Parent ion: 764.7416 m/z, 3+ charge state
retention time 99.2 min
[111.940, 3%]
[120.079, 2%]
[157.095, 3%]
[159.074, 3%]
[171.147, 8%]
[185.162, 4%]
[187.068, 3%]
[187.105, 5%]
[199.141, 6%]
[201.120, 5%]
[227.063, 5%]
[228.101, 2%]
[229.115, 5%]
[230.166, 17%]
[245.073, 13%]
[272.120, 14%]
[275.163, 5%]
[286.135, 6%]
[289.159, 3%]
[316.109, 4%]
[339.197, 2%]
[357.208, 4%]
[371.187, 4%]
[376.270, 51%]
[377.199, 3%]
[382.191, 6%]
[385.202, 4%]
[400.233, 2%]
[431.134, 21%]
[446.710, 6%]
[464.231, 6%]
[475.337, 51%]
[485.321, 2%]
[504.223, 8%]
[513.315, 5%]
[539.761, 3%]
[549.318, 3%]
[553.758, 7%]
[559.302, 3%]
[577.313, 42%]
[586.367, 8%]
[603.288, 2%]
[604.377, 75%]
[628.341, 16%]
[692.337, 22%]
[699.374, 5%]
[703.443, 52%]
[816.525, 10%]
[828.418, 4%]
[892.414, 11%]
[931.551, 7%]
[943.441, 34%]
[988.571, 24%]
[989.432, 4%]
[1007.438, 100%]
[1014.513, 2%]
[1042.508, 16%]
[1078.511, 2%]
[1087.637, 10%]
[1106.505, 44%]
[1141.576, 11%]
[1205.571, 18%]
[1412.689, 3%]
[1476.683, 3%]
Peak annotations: y1 at 376.270, y2 at 475.337, y3 at 604.377, y4 at 703.443, y5 at 816.525, y6 at 931.551, y7 at 988.571, y8 at 1087.637, b1 at 377.199, b2 at 464.231, b3 at 577.313, b4 at 692.337, b6 at 892.414, b7 at 1007.438, b8 at 1106.505, b9 at 1205.571, b12 at 1476.683, y3-H2O at 586.367, b2-CH4SO at 400.233, b3-CH4SO at 513.315, b3-H2O at 559.302, b4-CH4SO at 628.341, b5-CH4SO at 699.374, b6-CH4SO at 828.418, b7-CH4SO at 943.441, b7-H2O at 989.432, b8-CH4SO at 1042.508, b9-CH4SO at 1141.576, b12-CH4SO at 1412.689, a3 at 549.318, a8 at 1078.511, internal-VG at 157.095, internal-N(deam)A-CO at 159.074, internal-VV-CO at 171.147, internal-N(deam)A at 187.068, internal-VV at 199.141, internal-SI at 201.120, internal-ED-H2O at 227.063, internal-IN(deam) at 229.115, internal-ED at 245.073, internal-VGD at 272.120, internal-GDL at 286.135, internal-N(deam)AE at 316.109, internal-VVGD at 371.187, internal-VGDL at 385.202, internal-N(deam)AED at 431.134, intact tag at 230.166
Match: (tmt)-M(ox)SIN(deam)AEDVVVGDLVEVK(tmt)
Assignment confidence: secure, 99%
Could also be: none in contention
Mods: a TMT 6/10/11-plex tag on the N-terminus, oxidation on M1, deamidation on N4 and a TMT 6/10/11-plex tag on K17
Theoretical neutral mass: 2291.2336 Da
Share of listed intensity explained: 92%
Backbone bonds with an ion: 15 of 16
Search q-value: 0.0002
Source protein: Sodium/potassium-transporting ATPase subunit alpha-1 (Atp1a1, Q8VDN2)
Neutral mass: 2291.203 Da
Order not fixed by the main ion series: A5-E6

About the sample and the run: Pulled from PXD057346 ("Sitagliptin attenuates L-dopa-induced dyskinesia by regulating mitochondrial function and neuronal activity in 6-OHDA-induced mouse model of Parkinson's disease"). Organism(s): Mus musculus. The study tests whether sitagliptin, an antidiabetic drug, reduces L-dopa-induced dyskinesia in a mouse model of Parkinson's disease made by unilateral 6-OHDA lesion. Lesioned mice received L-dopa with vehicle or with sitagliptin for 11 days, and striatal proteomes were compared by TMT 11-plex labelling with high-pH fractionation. Experimental condition: run type: fraction series; material: striatum; mixed conditions: vehicle + L-dopa and sitagliptin + L-dopa; fraction: fraction 05. The protease used was trypsin. Mass spectrometer Orbitrap Exploris 240, fragmentation HCD.